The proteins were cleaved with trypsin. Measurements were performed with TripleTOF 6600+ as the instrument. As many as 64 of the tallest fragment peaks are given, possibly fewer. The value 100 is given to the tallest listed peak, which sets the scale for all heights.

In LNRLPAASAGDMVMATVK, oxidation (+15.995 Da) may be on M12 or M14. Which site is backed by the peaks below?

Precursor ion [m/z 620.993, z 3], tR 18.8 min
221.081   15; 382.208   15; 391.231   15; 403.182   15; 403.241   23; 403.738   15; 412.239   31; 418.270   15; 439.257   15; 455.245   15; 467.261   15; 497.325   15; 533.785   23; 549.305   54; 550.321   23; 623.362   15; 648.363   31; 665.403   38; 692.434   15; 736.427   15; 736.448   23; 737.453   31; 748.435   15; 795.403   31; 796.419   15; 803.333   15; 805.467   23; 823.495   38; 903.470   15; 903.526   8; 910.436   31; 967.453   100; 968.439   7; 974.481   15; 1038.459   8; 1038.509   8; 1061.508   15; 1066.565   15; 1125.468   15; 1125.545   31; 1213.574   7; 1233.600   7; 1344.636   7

The modification sits at M12, so the peptide is LNRLPAASAGDM[Oxidation]VMATVK. The modification must be on M12, not on M14, to fit y5 at 549.305 and y6 at 648.363.

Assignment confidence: 0.98
Peak annotations:
967.453  y9
549.305  y5
665.403  b6
648.363  y6
1125.545  y11
412.239  b8²⁺
795.403  y7
910.436  y8
403.241  b8-H2O²⁺
533.785  b11²⁺
736.448  b7
805.467  b8-H2O
418.270  y4
439.257  b9-NH3²⁺
467.261  b10-H2O²⁺
497.325  b4
1066.565  b11
1038.509  y10